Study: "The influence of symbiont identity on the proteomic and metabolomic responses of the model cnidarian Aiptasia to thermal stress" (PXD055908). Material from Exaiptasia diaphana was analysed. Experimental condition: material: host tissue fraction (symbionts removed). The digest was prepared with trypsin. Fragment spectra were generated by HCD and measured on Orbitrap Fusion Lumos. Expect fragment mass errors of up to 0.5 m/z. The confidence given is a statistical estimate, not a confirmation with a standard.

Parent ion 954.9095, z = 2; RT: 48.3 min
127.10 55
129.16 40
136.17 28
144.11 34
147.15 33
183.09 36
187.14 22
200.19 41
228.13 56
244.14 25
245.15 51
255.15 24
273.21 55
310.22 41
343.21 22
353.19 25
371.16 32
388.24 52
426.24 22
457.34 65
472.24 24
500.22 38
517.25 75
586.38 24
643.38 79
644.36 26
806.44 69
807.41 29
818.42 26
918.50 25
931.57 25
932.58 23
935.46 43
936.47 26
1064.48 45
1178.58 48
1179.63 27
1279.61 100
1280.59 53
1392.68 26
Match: (cam)-NTDEITNEEYGEFYK (prob. 45%)
Measured neutral mass: 1907.804 Da
Peak labels: 129.16 is y1-H2O, 136.17 is Imm-Y, 144.11 is a1, 147.15 is y1, 245.15 is a2, 255.15 is b2-H2O, 273.21 is b2, 310.22 is y2, 371.16 is b3-NH3, 388.24 is b3, 457.34 is y3, 500.22 is b4-NH3, 517.25 is b4, 586.38 is y4, 643.38 is y5, 644.36 is y5 isotope, 806.44 is y6, 807.41 is y6 isotope, 918.50 is y7-NH3, 935.46 is y7, 936.47 is y7 isotope, 1064.48 is y8, 1178.58 is y9, 1179.63 is y9 isotope, 1279.61 is y10, 1280.59 is y10 isotope, 1392.68 is y11